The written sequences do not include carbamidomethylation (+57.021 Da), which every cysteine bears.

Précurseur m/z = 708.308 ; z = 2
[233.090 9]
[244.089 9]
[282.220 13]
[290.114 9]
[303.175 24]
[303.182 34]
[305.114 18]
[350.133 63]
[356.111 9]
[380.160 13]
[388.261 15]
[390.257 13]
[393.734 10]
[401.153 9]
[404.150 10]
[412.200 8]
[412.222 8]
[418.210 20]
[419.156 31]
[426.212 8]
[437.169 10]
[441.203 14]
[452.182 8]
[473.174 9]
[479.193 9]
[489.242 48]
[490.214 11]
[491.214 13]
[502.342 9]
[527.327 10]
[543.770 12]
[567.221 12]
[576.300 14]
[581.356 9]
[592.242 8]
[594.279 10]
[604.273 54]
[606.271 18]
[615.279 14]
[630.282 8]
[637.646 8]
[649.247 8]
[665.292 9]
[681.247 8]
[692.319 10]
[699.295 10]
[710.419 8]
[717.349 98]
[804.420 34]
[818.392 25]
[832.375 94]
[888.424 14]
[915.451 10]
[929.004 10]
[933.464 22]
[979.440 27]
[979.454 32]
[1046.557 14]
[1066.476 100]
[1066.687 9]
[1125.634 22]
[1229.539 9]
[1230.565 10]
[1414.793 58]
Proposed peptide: DAYSFDLDADGAR (prob. 0.99)
Modified residues: none
Elemental formula: C60H86N16O24
Calculated mass: 1414.6001 Da
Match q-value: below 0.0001
Protein match: Proline--tRNA ligase (proS, B8GWT1)
Residues: 159-171
Peak annotations:
[233.090 9] ?
[244.089 9] ?
[282.220 13] ?
[290.114 9] ?
[303.175 24] y3
[303.182 34] ?
[305.114 18] ?
[350.133 63] b3
[356.111 9] ?
[380.160 13] ?
[388.261 15] ?
[390.257 13] ?
[393.734 10] ?
[401.153 9] ?
[404.150 10] ?
[412.200 8] ?
[412.222 8] ?
[418.210 20] y4
[419.156 31] b4-18
[426.212 8] ?
[437.169 10] b4
[441.203 14] ?
[452.182 8] ?
[473.174 9] ?
[479.193 9] ?
[489.242 48] y5
[490.214 11] ?
[491.214 13] internal-FDLD
[502.342 9] ?
[527.327 10] ?
[543.770 12] ?
[567.221 12] ?
[576.300 14] ?
[581.356 9] ?
[592.242 8] ?
[594.279 10] ?
[604.273 54] y6
[606.271 18] y11-18(2+)
[615.279 14] y11(2+)
[630.282 8] ?
[637.646 8] ?
[649.247 8] ?
[665.292 9] ?
[681.247 8] b6-18
[692.319 10] ?
[699.295 10] precursor-18(2+)
[710.419 8] ?
[717.349 98] y7
[804.420 34] ?
[818.392 25] ?
[832.375 94] y8
[888.424 14] ?
[915.451 10] ?
[929.004 10] ?
[933.464 22] ?
[979.440 27] ?
[979.454 32] y9
[1046.557 14] ?
[1066.476 100] y10
[1066.687 9] ?
[1125.634 22] ?
[1229.539 9] y11
[1230.565 10] ?
[1414.793 58] ?

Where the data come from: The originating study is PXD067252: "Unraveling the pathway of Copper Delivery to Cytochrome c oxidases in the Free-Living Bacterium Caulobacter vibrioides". organism=Caulobacter vibrioides NA1000. Sample details: strain: NA1000; material: whole cells. Digestion of the proteins employed trypsin. Tandem mass spectra were obtained on timsTOF Pro.